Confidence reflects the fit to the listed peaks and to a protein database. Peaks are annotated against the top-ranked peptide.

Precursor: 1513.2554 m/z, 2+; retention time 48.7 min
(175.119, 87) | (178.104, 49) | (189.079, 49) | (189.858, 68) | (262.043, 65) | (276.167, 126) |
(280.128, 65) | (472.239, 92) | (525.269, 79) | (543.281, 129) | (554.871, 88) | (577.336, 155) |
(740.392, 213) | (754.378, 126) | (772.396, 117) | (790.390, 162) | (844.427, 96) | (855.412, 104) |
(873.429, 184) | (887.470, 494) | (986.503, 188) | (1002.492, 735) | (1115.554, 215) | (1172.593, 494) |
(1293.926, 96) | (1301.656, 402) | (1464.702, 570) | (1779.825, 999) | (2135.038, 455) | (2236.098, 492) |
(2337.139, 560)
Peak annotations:
m/z 175.119: y1
m/z 276.167: y2
m/z 577.336: y5
m/z 740.392: y6
m/z 887.470: y7
m/z 1002.492: y8
m/z 1115.554: y9
m/z 1172.593: y10
m/z 1301.656: y11
m/z 1464.702: y12
m/z 1779.825: y15
m/z 2135.038: y18
m/z 2236.098: y19
m/z 2337.139: y20
m/z 790.390: b8
m/z 472.239: b5-H2O
m/z 543.281: b6-H2O
m/z 772.396: b8-H2O
m/z 873.429: b9-H2O
m/z 986.503: b10-H2O
Peptide candidates: {"TLSSTAQTTIEIDSLYEGIDFYSTITR": "near certain"}
PTMs: none | Elemental formula: C133H209N31O49 | Theoretical neutral mass: 3024.4815 Da | Precursor mass error: +4.9 ppm | Matched intensity: 89% | Cleavages seen: 14 of 26 | Observed mass: 3024.496 Da | Residues the ladder does not order: T1-Q7, I10-I12, D13-L15, S23-I25

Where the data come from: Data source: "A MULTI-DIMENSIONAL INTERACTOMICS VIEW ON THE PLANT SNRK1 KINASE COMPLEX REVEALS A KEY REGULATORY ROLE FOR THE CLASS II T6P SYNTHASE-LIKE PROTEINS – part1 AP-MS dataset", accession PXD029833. The sample is from Arabidopsis thaliana. The sample was digested using trypsin.